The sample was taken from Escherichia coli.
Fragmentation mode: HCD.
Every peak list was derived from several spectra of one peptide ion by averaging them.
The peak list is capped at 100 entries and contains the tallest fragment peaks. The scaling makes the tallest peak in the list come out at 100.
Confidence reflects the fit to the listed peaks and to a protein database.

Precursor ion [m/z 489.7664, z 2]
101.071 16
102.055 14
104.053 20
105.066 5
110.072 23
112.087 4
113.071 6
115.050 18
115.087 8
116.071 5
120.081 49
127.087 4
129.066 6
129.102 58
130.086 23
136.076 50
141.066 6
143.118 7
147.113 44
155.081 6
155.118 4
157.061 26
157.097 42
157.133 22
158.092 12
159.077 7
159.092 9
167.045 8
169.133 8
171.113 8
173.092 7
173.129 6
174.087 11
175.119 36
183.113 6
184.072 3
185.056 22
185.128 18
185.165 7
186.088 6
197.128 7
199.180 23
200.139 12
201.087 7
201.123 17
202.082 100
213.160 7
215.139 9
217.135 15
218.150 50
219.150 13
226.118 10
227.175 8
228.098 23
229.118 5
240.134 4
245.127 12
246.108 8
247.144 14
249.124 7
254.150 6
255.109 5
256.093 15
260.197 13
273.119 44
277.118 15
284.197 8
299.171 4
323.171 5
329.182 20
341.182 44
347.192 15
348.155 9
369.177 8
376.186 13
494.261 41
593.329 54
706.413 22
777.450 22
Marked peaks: 102.055 (immonium E), 120.081 (immonium F), 129.102 (y1-H2O), 130.086 (y1-NH3), 147.113 (y1), 157.133 (int AL-CO), 158.092 (int NA-CO), 173.092 (int EA-CO), 174.087 (a2), 184.072 (b2-H2O), 185.056 (b2-NH3), 185.128 (int AL), 185.165 (int LV-CO), 186.088 (int NA), 200.139 (y2-H2O), 201.087 (int EA), 201.123 (y2-NH3), 202.082 (b2), 213.160 (int LV), 218.150 (y2), 219.150 (int VF-CO), 245.127 (a3), 247.144 (int VF), 249.124 (int FE-CO), 255.109 (b3-H2O), 256.093 (b3-NH3), 273.119 (b3), 277.118 (int FE), 284.197 (int ALV), 299.171 (int NAL), 329.182 (y3-H2O), 347.192 (y3), 348.155 (int FEA), 369.177 (b4-NH3), 376.186 (int VFE), 494.261 (y4), 593.329 (y5), 706.413 (y6), 777.450 (y7)
Plausible peptides:
1) SNALVFEAK	99%
Modifications: none
Monoisotopic mass: 977.5182 Da
Source protein: Intermembrane transport protein PqiB (pqiB, P43671)
Residues: 526-534